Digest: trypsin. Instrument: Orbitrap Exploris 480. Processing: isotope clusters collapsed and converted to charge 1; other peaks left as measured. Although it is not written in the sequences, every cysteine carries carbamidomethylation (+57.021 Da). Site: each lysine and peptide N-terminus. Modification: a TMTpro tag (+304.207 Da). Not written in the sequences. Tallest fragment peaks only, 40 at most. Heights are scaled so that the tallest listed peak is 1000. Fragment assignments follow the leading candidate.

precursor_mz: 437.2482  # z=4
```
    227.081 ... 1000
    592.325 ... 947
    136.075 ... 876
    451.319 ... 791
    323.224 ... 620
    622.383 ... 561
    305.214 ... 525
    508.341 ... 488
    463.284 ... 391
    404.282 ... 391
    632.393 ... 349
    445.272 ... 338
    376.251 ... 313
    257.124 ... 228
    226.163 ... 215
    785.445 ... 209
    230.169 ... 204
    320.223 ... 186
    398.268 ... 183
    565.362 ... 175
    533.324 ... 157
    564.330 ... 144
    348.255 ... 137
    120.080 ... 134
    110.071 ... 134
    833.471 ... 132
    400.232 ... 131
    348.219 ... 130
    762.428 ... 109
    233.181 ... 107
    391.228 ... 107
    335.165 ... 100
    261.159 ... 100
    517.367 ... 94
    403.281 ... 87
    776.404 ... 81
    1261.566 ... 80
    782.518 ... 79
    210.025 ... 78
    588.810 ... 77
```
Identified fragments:
451.319,y_1
226.163,y_1++
508.341,y_2
565.362,y_3
622.383,y_4
785.445,y_5
376.251,b_1
463.284,b_2
592.325,b_3
762.428,b_5
833.471,b_6
445.272,b_2-H2O
348.255,a_1
564.330,a_3
257.124,int. GAQ
136.075,imm Y
305.214,tag ion
ID: ASELGAQYGGGK - 99%
PTMs: only the fixed ones
Chemical formula: C64[13C]14H126N16[15N]4O24
Mass error: +1.8 ppm
Intensity explained: 59%